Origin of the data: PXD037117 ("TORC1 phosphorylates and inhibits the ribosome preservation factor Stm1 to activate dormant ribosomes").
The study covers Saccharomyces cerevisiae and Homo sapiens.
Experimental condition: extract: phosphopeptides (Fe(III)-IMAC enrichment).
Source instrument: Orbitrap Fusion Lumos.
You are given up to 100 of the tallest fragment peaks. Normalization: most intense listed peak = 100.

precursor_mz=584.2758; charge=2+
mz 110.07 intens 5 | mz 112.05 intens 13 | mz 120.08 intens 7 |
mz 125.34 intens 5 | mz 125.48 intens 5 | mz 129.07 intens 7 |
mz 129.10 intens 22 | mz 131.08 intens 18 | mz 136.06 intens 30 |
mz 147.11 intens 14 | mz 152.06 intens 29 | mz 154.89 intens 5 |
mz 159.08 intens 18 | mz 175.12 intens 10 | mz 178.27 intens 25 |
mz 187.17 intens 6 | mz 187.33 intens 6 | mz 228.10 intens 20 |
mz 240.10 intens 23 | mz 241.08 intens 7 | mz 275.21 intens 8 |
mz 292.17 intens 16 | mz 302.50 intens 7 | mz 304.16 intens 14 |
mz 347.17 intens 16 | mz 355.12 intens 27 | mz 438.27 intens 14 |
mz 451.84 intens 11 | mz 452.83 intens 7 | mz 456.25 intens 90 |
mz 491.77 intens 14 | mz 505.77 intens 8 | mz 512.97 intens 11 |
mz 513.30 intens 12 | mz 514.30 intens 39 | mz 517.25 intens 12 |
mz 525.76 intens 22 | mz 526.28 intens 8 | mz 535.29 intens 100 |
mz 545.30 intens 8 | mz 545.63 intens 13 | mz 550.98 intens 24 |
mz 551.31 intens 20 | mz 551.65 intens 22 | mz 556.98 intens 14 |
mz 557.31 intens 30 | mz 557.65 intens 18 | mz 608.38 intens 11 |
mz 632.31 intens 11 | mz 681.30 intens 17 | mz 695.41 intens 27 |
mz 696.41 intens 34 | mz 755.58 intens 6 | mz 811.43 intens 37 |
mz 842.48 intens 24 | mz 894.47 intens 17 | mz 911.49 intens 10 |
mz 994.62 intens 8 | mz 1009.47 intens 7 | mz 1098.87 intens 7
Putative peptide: SAS[Phospho]FSGIYKK
Certainty: 99%
PTMs: phosphorylation on S3 | Chemical formula: C50H79N12O18P | Mass error: -0.2 ppm
Labelled peaks: 147.11 -> y1 | 275.21 -> y2 | 438.27 -> y3 | 608.38 -> y5 | 695.41 -> y6 | 842.48 -> y7 | 1009.47 -> y8 | 159.08 -> b2 | 129.10 -> y1-H2O | 911.49 -> y8-H3PO4 | 456.25 -> y8-H3PO4++ | 491.77 -> y9-H3PO4++ | 228.10 -> b3-H3PO4 | 632.31 -> b7-H3PO4 | 131.08 -> a2 | 535.29 -> prec-H3PO4++ | 120.08 -> imm(F)